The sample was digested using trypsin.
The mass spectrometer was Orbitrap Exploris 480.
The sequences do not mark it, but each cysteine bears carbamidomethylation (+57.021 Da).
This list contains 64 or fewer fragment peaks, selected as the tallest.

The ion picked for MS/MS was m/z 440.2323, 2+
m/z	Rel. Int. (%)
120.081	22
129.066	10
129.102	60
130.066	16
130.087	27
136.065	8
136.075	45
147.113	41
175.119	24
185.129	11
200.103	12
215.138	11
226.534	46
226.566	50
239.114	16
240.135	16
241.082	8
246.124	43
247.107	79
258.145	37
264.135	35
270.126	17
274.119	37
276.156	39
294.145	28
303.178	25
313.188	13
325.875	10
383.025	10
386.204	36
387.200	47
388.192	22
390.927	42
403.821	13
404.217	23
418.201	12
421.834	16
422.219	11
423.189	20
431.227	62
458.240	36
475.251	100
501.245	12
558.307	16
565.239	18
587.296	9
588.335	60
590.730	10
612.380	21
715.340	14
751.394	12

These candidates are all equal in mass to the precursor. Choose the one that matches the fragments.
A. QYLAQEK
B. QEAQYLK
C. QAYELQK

Selected: A, QYLAQEK. Looking at matched b and y ions, we get 6 for A, 2 for B and 3 for C.

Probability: 0.99
What each peak is: 129.10 y1-H2O, 130.09 y1-NH3, 136.08 immonium Y, 147.11 y1, 185.13 internal-LA, 200.10 internal-AQ, 258.15 y2-H2O, 264.14 a2, 274.12 b2-H2O, 276.16 y2, 313.19 internal-LAQ, 386.20 y3-H2O, 387.20 b3-H2O, 404.22 y3, 431.23 parent-H2O++, 458.24 b4-H2O, 475.25 y4, 588.34 y5, 715.34 b6-H2O, 751.39 y6